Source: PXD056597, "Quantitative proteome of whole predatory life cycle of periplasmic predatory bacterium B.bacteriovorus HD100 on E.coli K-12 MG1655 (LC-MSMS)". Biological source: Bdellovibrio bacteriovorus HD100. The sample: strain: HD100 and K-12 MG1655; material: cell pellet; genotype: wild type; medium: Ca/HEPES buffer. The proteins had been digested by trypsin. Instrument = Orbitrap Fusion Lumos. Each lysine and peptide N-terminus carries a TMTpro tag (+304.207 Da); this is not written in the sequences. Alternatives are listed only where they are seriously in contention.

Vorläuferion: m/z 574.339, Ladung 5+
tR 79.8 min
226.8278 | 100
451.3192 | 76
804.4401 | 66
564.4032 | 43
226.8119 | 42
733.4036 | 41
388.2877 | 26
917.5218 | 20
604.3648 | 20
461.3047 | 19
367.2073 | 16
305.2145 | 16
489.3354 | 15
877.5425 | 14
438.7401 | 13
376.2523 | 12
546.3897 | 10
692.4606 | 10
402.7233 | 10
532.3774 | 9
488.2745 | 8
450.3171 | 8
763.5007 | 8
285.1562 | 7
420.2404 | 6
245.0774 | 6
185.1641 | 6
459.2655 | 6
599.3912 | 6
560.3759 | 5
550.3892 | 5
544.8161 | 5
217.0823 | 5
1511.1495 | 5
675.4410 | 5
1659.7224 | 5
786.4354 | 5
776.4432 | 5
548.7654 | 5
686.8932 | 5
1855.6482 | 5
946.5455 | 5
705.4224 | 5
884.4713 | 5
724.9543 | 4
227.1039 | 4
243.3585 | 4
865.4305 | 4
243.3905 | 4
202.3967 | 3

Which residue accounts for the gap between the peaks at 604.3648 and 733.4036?
A residue mass of 129.0426, that of glutamate (E), matches the observed gap of 129.0388.

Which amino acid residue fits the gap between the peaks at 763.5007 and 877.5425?
A gap of 114.0418 fits asparagine (N), residue mass 114.0429.

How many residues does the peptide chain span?
Residues: 19.

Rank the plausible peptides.
ALDEALVKGDEAAVNAQLK 0.99

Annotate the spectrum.
y1 at 451.3192, y2 at 564.4032, y3 at 692.4606, y4 at 763.5007, y5 at 877.5425, b1 at 376.2523, b2 at 489.3354, b3 at 604.3648, b4 at 733.4036, b5 at 804.4401, b6 at 917.5218, b8++ at 724.9543, b13++ at 946.5455, y2-H2O at 546.3897, y3-NH3 at 675.4410, b5-H2O at 786.4354, a5 at 776.4432, internal DE-CO at 217.0823, internal DE at 245.0774, internal AVN at 285.1562, internal VK at 532.3774, whole tag at 305.2145

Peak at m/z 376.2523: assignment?
m/z 376.2523 is identified as b1, representing the first residue (A), charge 1+.